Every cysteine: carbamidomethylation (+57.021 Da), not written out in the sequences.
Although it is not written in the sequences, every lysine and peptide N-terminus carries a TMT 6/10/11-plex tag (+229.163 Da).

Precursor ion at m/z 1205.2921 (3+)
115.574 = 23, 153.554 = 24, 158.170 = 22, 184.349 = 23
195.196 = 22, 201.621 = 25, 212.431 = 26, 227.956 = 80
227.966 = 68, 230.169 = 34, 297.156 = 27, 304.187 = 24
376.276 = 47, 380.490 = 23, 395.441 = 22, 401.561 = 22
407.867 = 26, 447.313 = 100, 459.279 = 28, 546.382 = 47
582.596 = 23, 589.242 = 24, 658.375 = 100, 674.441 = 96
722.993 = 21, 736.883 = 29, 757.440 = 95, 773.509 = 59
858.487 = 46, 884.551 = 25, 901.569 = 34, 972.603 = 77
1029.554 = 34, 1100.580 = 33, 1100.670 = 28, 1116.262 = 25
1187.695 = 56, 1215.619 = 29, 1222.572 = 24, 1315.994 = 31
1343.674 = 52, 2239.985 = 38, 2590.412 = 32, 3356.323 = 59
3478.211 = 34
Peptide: AASAQVTGNADGAVSQSQGSGGPAQSQAQVQVAK
Probability correct: 99%
Intensity explained: 58% | Bonds covered: 17 of 33 | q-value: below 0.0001 | Source protein: Pericardine (prc, Q9U617) | Location: 1313-1346 | Taxon: Drosophila melanogaster
Labelled peaks: {"447.313": "y2", "658.375": "b5", "674.441": "y4", "757.440": "b6", "972.603": "y7", "773.509": "y5", "1187.695": "y9", "1343.674": "b13", "376.276": "y1", "546.382": "y3", "858.487": "b7", "901.569": "y6", "1029.554": "b9", "230.169": "whole tag", "1100.580": "b10", "1215.619": "b11", "1100.670": "y8", "459.279": "b3", "297.156": "int. PAQ", "884.551": "y6-NH3"}

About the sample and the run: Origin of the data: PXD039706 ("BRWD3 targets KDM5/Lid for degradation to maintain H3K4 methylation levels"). The sample is from Drosophila melanogaster. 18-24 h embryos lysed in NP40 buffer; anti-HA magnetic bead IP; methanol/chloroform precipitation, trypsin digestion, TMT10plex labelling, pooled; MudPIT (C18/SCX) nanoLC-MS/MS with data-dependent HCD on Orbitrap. Sample conditions: material: embryos; time: 18-24 h after egg laying; extract: anti-HA immunoprecipitation; mixed conditions: BRWD3-HA IP and Oregon-R control IP, 3 replicates each. The enzyme used for digestion was trypsin. Note that the data were acquired on Orbitrap Fusion with HCD fragmentation.